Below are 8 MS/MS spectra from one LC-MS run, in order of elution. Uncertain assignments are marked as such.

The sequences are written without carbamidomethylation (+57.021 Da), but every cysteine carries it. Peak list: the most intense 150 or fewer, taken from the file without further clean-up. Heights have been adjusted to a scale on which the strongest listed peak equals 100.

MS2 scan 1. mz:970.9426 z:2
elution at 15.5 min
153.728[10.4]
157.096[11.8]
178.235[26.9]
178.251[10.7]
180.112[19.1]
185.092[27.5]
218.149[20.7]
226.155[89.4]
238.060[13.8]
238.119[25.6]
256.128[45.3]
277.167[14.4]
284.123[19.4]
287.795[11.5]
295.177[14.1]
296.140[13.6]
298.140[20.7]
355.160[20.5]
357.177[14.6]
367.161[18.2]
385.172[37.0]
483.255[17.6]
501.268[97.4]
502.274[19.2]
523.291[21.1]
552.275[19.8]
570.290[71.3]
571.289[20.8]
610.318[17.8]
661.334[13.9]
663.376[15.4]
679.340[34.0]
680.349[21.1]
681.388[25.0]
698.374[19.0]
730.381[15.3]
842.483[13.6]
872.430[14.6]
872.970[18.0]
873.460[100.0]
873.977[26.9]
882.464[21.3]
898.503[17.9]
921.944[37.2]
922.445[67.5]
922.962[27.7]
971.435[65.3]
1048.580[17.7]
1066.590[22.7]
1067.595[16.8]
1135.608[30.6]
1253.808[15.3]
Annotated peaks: a_2 (157.096) | b_2 (185.092) | y_2 (218.149) | internal PK (226.155) | b_3-H2O (238.119) | b_3 (256.128) | internal PGE (284.123) | internal PAE (298.140) | internal PGEA (355.160) | a_4 (357.177) | b_4-H2O (367.161) | b_4 (385.172) | y_5-H2O (483.255) | y_5 (501.268) | y_5 13C (502.274) | internal PAEPK (523.291) | y_6-H3PO4 (570.290) | y_6-H3PO4 13C (571.289) | b_6 (610.318) | b_7-H3PO4 (679.340) | b_7-H3PO4 13C (680.349) | y_7-H3PO4 (698.374) | y_9-H3PO4 (898.503) | parent-H3PO4++ (921.944) | parent-H3PO4++ 13C (922.445) | y_11-H3PO4 (1066.590) | y_11-H3PO4 13C (1067.595)
Best hit: SPAEPKS(+79.97)PATVKS(+79.97)PGEAK, probability 0.99
Molecular formula: C77H131N21O33P2
Calculated monoisotopic mass: 1939.8693 Da
Intensity explained: 60%

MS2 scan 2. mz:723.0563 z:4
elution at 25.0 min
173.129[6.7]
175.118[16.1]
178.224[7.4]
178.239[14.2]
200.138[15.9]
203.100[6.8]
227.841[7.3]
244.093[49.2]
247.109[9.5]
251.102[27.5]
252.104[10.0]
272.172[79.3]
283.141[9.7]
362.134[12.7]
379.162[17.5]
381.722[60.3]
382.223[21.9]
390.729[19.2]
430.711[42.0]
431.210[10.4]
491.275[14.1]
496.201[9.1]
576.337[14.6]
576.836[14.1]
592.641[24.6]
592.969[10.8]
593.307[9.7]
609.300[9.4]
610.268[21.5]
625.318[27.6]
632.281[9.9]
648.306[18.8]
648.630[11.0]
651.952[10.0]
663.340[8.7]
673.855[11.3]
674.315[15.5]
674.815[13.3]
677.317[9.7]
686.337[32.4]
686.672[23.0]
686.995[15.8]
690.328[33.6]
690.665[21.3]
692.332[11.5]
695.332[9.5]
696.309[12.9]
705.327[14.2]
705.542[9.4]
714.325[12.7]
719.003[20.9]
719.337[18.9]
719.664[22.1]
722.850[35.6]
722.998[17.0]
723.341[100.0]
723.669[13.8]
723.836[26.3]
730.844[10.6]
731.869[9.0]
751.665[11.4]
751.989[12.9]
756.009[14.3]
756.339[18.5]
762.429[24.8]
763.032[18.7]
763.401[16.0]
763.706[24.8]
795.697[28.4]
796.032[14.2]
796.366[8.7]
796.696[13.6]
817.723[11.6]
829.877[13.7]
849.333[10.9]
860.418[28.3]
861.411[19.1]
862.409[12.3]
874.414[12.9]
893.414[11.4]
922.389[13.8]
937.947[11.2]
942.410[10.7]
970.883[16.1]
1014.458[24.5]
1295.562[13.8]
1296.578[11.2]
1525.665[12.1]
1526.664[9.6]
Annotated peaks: y_1 (175.118) | b_3 (244.093) | y_2 (272.172) | internal PGGA (283.141) | y_7-H3PO4++ (381.722) | y_7-H3PO4++ 13C (382.223) | y_7++ (430.711) | y_7++ 13C (431.210) | y_5-H2O (674.315) | y_5 (692.332) | y_20+++ (751.665) | y_7-H3PO4 (762.429) | b_8 (849.333) | y_7 (860.418)
Best hit: GADYTEPDS(+79.97)PREPPGGAHDPAPRS(+79.97)PR, probability 0.75; or GADYT(+79.97)EPDSPREPPGGAHDPAPRS(+79.97)PR, probability 0.10

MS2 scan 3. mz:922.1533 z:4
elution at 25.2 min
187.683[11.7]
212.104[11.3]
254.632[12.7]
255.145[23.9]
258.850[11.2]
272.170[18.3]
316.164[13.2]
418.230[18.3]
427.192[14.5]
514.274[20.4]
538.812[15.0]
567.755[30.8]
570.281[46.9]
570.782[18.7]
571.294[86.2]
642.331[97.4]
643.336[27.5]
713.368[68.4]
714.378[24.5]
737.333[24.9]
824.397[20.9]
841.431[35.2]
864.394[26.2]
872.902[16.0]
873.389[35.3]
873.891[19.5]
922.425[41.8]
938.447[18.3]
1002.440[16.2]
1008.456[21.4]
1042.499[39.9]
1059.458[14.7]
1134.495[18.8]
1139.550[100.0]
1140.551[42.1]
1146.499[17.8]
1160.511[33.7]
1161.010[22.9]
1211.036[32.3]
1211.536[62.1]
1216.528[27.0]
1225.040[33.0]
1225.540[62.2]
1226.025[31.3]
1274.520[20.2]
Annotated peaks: internal PGG (212.104) | y_2-NH3 (255.145) | y_2 (272.170) | b_3-H2O (316.164) | internal PGGSQ (427.192) | y_5 (514.274) | b_10-H3PO4++ (567.755) | y_13++ (570.281) | y_13++ 13C (570.782) | y_6 (571.294) | y_7 (642.331) | y_7 13C (643.336) | y_8 (713.368) | y_8 13C (714.378) | b_6 (737.333) | y_9-NH3 (824.397) | y_9 (841.431) | b_8 (1008.456) | y_12 (1042.499) | b_10-H3PO4 (1134.495) | y_13 (1139.550) | y_13 13C (1140.551) | b_22-H3PO4++ (1160.511) | b_22-H3PO4++ 13C (1161.010) | b_23-H3PO4++ (1225.040) | b_23-H3PO4++ 13C (1225.540)
Best hit: YGLHEHRDGS(+79.97)PTDRSWGSGGGQEPGGSQAAGGGQPR, probability 0.80

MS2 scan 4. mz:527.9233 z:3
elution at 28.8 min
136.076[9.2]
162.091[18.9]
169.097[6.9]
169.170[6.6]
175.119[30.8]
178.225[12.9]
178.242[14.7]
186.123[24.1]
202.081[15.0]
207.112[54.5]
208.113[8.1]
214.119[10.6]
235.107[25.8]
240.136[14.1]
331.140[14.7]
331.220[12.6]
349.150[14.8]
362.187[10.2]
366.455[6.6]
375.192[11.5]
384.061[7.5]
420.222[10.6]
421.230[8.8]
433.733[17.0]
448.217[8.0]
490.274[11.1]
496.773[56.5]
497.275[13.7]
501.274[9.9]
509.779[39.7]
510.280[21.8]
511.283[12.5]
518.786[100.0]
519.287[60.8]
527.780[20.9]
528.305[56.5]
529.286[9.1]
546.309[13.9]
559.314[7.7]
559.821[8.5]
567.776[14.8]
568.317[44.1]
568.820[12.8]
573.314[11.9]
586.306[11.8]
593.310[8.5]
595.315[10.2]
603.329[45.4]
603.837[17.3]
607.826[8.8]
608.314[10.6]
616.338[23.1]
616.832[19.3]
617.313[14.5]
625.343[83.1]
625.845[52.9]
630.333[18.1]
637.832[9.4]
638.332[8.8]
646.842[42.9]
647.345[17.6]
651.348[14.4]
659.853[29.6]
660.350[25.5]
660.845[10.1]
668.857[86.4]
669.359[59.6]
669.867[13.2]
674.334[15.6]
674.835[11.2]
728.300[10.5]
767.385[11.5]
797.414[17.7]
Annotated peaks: y_1 (175.119) | internal NV-CO (186.123) | internal SN (202.081) | a_2 (207.112) | internal NV (214.119) | b_2 (235.107) | b_3-H2O (331.140) | y_2 (331.220) | b_3 (349.150) | a_4 (420.222) | y_7-H3PO4++ (433.733) | b_4 (448.217) | y_8-H3PO4++ (490.274) | y_9-H3PO4++ (518.786) | y_9-H3PO4++ 13C (519.287) | y_9++ (567.776) | y_10-H3PO4++ (568.317) | y_10-H3PO4++ 13C (568.820) | y_10-H2O++ (608.314) | y_10++ (617.313) | y_11-H3PO4++ (625.343) | y_11-H3PO4++ 13C (625.845) | y_5-H3PO4 (630.333) | y_12-H3PO4++ (668.857) | y_12-H3PO4++ 13C (669.359) | y_12-H3PO4++ 13C2 (669.867) | y_11++ (674.334) | y_11++ 13C (674.835) | y_5 (728.300) | y_6-H3PO4 (767.385)
Best hit: FSNVGLVHTS(+79.97)ERR, probability 0.65; or FSNVGLVHT(+79.97)SERR, probability 0.30

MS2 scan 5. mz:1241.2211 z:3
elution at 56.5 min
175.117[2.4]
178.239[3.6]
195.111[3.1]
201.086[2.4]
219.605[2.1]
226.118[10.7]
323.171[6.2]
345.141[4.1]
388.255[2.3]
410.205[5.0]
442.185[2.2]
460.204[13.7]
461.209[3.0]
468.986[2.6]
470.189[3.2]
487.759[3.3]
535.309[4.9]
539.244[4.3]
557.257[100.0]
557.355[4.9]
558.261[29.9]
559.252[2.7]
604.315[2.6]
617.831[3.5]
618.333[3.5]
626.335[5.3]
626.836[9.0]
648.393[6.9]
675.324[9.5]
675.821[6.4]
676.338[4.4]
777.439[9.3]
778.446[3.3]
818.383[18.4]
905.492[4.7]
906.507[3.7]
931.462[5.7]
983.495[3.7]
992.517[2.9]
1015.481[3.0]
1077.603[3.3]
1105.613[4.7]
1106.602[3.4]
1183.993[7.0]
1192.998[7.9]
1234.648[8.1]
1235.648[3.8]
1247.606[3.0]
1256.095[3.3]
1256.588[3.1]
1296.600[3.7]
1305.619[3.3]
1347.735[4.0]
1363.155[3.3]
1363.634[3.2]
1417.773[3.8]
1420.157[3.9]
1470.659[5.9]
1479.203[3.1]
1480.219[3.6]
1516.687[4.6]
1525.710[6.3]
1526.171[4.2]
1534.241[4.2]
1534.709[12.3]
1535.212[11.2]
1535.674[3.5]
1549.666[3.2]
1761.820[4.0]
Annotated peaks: internal PP (195.111) | internal QP (226.118) | internal QPP (323.171) | y_3-H2O (345.141) | internal PPQS (410.205) | y_4-H2O (442.185) | y_4 (460.204) | y_4 13C (461.209) | b_9-H2O++ (487.759) | b_4 (535.309) | y_5-H2O (539.244) | y_5 (557.257) | y_5 13C (558.261) | b_11++ (617.831) | b_11++ 13C (618.333) | b_5 (648.393) | b_6 (777.439) | b_6 13C (778.446) | b_8 (905.492) | b_9 (992.517) | b_10 (1105.613) | b_11 (1234.648) | b_11 13C (1235.648) | b_12 (1347.735) | b_16-H3PO4 (1761.820)
Best hit: RQLHIEGASLELS(+79.97)DDDTESKTSDVNDTQPPQSE, probability 0.40; or RQLHIEGASLELSDDDTESKTS(+79.97)DVNDTQPPQSE, probability 0.15; or RQLHIEGASLELSDDDTES(+79.97)KTSDVNDTQPPQSE, probability 0.15; or RQLHIEGASLELSDDDTESKT(+79.97)SDVNDTQPPQSE, probability 0.10

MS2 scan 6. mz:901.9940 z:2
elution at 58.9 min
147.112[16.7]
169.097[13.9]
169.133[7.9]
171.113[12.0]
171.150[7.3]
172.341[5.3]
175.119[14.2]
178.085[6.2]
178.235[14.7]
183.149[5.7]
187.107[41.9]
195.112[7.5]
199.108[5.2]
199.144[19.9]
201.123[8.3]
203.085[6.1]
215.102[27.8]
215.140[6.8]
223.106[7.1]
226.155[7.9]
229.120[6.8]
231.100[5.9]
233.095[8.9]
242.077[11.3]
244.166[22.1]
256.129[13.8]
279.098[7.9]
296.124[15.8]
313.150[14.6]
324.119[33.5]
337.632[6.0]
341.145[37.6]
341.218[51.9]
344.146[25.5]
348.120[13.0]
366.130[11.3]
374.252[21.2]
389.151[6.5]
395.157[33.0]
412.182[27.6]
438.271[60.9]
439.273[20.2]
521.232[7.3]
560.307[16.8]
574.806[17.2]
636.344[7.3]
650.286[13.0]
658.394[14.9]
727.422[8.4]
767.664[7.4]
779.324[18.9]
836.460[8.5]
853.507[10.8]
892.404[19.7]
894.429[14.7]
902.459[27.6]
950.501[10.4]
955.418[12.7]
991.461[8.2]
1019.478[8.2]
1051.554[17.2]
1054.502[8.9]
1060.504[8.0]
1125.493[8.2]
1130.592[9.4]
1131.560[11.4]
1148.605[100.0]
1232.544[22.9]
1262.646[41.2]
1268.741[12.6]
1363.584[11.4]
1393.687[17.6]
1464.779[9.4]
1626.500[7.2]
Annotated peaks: y_1 (147.112) | a_2 (171.150) | b_2 (199.144) | y_2-H2O (226.155) | y_2 (244.166) | y_3 (341.218) | y_4 (438.271) | y_4 13C (439.273) | y_11 (1262.646)
Best hit: VVITQS(+79.97)PGKYVLPPPK, probability 0.45; or VVITQSPGKY(+79.97)VLPPPK, probability 0.40

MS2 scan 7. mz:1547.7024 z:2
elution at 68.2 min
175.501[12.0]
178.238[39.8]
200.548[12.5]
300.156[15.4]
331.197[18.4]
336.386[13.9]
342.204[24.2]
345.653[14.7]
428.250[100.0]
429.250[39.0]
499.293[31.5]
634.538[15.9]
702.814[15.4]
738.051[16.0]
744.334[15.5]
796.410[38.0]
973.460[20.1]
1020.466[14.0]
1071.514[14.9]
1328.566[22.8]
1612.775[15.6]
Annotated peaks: y_3 (331.197) | b_3 (342.204) | y_4 (428.250) | y_4 13C (429.250) | y_5 (499.293) | y_8 (796.410) | b_10 (1071.514)
Best hit: LIDLEDSADVGEQPGEVGYSGS(+79.97)PAEAPPSK, probability 0.45; or LIDLEDSADVGEQPGEVGYS(+79.97)GSPAEAPPSK, probability 0.15

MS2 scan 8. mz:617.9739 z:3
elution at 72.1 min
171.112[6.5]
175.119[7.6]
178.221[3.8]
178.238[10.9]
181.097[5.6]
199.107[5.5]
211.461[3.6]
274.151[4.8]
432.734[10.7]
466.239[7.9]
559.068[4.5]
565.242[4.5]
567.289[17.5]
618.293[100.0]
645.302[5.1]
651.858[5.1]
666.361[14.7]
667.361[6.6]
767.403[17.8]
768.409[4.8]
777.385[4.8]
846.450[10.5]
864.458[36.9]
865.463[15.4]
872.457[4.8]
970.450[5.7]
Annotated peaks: internal TP-CO (171.112) | y_1 (175.119) | internal TP-H2O (181.097) | internal TP (199.107) | y_7++ (432.734) | y_3 (466.239) | y_4 (567.289) | y_5 (666.361) | y_5 13C (667.361) | y_6 (767.403) | y_6 13C (768.409) | y_7-H2O (846.450) | y_7 (864.458) | y_7 13C (865.463) | b_8-H2O (970.450)
Best hit: KVPS(+79.97)FTFTPTVTYQR, probability 0.40; or KVPSFT(+79.97)FTPTVTYQR, probability 0.25; or KVPSFTFT(+79.97)PTVTYQR, probability 0.20

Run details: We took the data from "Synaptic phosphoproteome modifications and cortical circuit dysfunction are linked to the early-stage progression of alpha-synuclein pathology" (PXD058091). Species: Mus musculus. The digestion used trypsin. Spectra from Orbitrap Fusion Lumos, fragmentation method HCD.